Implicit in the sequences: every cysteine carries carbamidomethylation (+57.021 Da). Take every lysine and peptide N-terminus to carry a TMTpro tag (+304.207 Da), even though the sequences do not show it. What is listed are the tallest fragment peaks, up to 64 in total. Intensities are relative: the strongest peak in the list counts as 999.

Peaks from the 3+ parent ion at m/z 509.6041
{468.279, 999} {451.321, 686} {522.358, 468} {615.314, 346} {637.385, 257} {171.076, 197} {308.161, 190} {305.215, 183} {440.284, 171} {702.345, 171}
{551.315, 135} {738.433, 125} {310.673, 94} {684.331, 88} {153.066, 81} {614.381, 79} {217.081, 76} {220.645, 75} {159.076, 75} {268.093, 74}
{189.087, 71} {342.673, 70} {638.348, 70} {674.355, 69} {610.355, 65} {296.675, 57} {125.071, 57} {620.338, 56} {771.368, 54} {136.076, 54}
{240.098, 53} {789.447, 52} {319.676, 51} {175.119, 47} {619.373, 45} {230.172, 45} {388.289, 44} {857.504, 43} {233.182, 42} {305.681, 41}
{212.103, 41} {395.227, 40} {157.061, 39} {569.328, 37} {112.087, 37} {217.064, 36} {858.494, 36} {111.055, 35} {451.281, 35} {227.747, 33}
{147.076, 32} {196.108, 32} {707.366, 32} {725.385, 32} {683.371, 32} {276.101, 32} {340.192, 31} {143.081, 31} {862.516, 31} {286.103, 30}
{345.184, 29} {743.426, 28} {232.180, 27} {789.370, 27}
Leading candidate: YM(ox)SSTDAK
Est. probability: 99%
PTMs: oxidation on M2
Elemental formula: C53[13C]14H109N11[15N]4O22S
Theoretical neutral mass: 1525.7943 Da
Mass error: -2.5 ppm
Matched intensity: 67%
Bond coverage: 7 of 7
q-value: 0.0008
Protein: Protein unc-45 homolog A (UNC45A, Q9H3U1)
Protein positions: 145-152
Observed mass: 1525.790 Da
Stretches of unproven order: none
Fragment assignments: 136.076 imm. Y, 171.076 int ST-H2O, 189.087 int ST, 217.081 int TD, 305.215 whole tag, 440.284 a1, 451.321 y1, 468.279 b1, 522.358 y2, 551.315 b2-CH4SO, 615.314 b2, 619.373 y3-H2O, 637.385 y3, 638.348 b3-CH4SO, 674.355 a3, 684.331 b3-H2O, 702.345 b3, 725.385 b4-CH4SO, 738.433 y4, 771.368 b4-H2O

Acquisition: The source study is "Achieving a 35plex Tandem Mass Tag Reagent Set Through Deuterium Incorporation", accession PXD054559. Source organism: Homo sapiens. The sample: material: cells. The protease used was trypsin. Fragmentation technique: HCD.